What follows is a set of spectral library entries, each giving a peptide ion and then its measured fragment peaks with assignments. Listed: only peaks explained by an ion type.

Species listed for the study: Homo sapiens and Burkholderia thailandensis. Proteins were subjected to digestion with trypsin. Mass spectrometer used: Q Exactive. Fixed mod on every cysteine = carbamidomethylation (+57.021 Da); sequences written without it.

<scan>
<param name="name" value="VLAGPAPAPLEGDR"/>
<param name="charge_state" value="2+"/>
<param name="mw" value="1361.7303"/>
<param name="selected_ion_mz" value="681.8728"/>
<mz_values>127.085 155.082 169.097 175.119 185.165 186.166 213.160 226.119 284.197 297.156 313.221 341.218 347.166 427.722 463.239 481.312 509.310 511.767 540.278 575.792 686.347 757.385 854.437 925.478 1022.528 1079.549 1150.588</mz_values>
<intensity_values>3 8 13 10 37 4 33 24 6 15 3 5 9 33 3 5 5 12 7 4 27 6 100 10 28 21 26</intensity_values>
<label>"internal-GP-CO" "internal-GP" "internal-PA" "y1" "a2" "a2 M+1" "b2" "internal-AGP" "b3" "internal-AGPA" "a4" "b4" "y3" "y8++" "y9++" "a6" "b6" "y10++" "y11++" "y12++" "y6" "y7" "y8" "y9" "y10" "y11" "y12"</label>
</scan>
Estimated confidence: 0.99

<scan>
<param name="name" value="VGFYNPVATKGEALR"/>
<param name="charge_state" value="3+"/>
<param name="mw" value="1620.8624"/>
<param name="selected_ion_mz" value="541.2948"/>
<mz_values>120.081 129.102 136.076 157.097 169.134 175.119 177.102 197.129 205.097 212.103 250.119 268.166 278.114 283.145 304.166 311.139 311.172 359.240 368.160 382.209 387.727 423.247 425.180 472.779 482.206 488.282 497.308 512.302 521.307 545.305 569.326 569.816 578.328 581.272 651.345 659.859 673.400 733.396 733.894 753.393 761.905 762.406 774.447 845.485 944.553 1041.607 1138.615 1155.649</mz_values>
<intensity_values>100 21 48 20 16 11 12 9 8 3 5 7 20 21 9 8 5 7 8 3 3 8 4 5 3 3 3 5 86 31 4 12 39 3 3 31 13 10 12 4 40 46 26 43 11 56 3 9</intensity_values>
<label>"F immonium" "a2" "Y immonium" "b2" "internal-PV-CO" "y1" "internal-GF-CO" "internal-PV" "internal-GF" "internal-NP" "internal-YN-CO" "internal-PVA" "internal-YN" "internal-FY-CO" "b3" "internal-FY" "internal-NPV" "y3" "internal-GFY" "internal-NPVA" "y7++" "y8++" "internal-FYN" "y9++" "internal-GFYN" "y4" "internal-PVATK" "y10-H2O++" "y10++" "y5" "y11-H2O++" "y11-NH3++" "y11++" "b5" "y12-NH3++" "y12++" "y6" "y13++" "y13++ M+1" "y14-NH3++" "y14++" "y14++ M+1" "y7" "y8" "y9" "y10" "y11-NH3" "y11"</label>
</scan>
Estimated confidence: 0.99

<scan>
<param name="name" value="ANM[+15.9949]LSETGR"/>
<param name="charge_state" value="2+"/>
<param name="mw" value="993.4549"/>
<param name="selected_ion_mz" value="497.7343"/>
<mz_values>102.055 158.092 169.061 175.119 186.087 232.141 262.086 316.097 316.160 333.124 333.187 462.229 531.258 549.264 662.347 745.380 809.381</mz_values>
<intensity_values>9 7 10 30 26 10 14 11 7 31 17 30 8 100 59 15 21</intensity_values>
<label>"E immonium" "a2" "b2-NH3" "y1" "b2" "y2" "internal-NM[+15.9949]" "b3-NH3" "y3-NH3" "b3" "y3" "y4" "y5-H2O" "y5" "y6" "y7-CH4SO" "y7"</label>
</scan>
Estimated confidence: 0.99

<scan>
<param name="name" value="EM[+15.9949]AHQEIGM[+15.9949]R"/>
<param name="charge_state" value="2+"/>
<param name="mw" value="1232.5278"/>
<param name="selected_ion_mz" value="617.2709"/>
<mz_values>110.072 175.119 213.087 259.075 277.085 284.125 315.177 330.112 348.123 375.178 379.176 411.714 421.182 428.260 443.714 447.234 457.187 467.167 479.234 485.179 492.263 520.752 552.753 557.304 585.272 595.228 608.266 613.239 621.301 678.286 685.363 724.274 731.348 742.286 749.361 822.421 855.362 886.426 893.462 957.455</mz_values>
<intensity_values>22 16 8 11 12 4 15 4 5 9 17 22 6 11 24 12 5 7 17 9 11 7 6 22 100 4 55 5 17 5 35 4 4 7 25 14 4 10 15 10</intensity_values>
<label>"H immonium" "y1" "b2-CH4SO" "b2-H2O" "b2" "b3-CH4SO" "y3-CH4SO" "b3-H2O" "b3" "y6++" "y3" "y7-CH4SO++" "b4-CH4SO" "y4-CH4SO" "y7++" "y8-CH4SO++" "a4" "b4-H2O" "y8++" "b4" "y4" "y9-CH4SO++" "y9++" "y5-CH4SO" "prec-CH4SO++" "b5-H2O" "prec-H2O++" "b5" "y5" "b6-CH4SO" "y6-CH4SO" "b6-H2O" "y6-H2O" "b6" "y6" "y7-CH4SO" "b7" "y7" "y8-CH4SO" "y8"</label>
</scan>
Estimated confidence: 0.99